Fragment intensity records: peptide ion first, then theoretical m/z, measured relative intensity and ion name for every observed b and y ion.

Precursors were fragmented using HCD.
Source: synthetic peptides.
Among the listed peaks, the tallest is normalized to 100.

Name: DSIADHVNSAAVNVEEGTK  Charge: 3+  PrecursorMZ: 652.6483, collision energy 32
147.113 19 y1
203.066 13 b2
248.160 5 y2
305.182 23 y3
316.150 7 b3
388.693 4 y7 2+
434.225 30 y4
470.212 13 b9 2+
505.731 8 b10 2+
541.249 8 b11 2+
563.267 49 y5
639.273 11 b6
662.336 39 y6
727.865 5 y14 2+
738.342 16 b7
776.378 100 y7
820.897 8 y16 2+
852.385 11 b8
875.447 37 y8
877.439 11 y17 2+
939.417 19 b9
946.484 36 y9
1010.454 20 b10
1017.521 6 y10
1081.491 58 b11
1180.559 4 b12
1218.596 7 y12

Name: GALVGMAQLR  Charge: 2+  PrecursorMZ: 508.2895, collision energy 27
129.066 1 b2
175.119 2 y1
242.150 42 b3
288.203 1 y2
309.673 1 y5 2+
338.184 1 y6 2+
341.218 6 b4
387.718 4 y7 2+
398.240 1 b5
416.262 3 y3
444.260 2 y8 2+
487.299 10 y4
529.280 1 b6
600.317 1 b7
618.339 11 y5
675.361 100 y6
774.429 30 y7
841.460 1 b9
887.513 2 y8

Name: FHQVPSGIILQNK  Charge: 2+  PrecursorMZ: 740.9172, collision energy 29
147.113 4 y1
261.156 10 y2
285.135 88 b2
389.214 7 y3
413.193 79 b3
433.730 1 b8 2+
490.272 1 b9 2+
502.298 16 y4
512.262 39 b4
615.382 7 y5
667.383 17 y12 2+
728.466 1 y6
753.368 2 b7
785.488 3 y7
866.452 6 b8
872.520 3 y8
969.573 100 y9
979.536 6 b9
1068.641 25 y10
1092.620 4 b10
1196.700 25 y11
1220.679 3 b11
1334.722 1 b12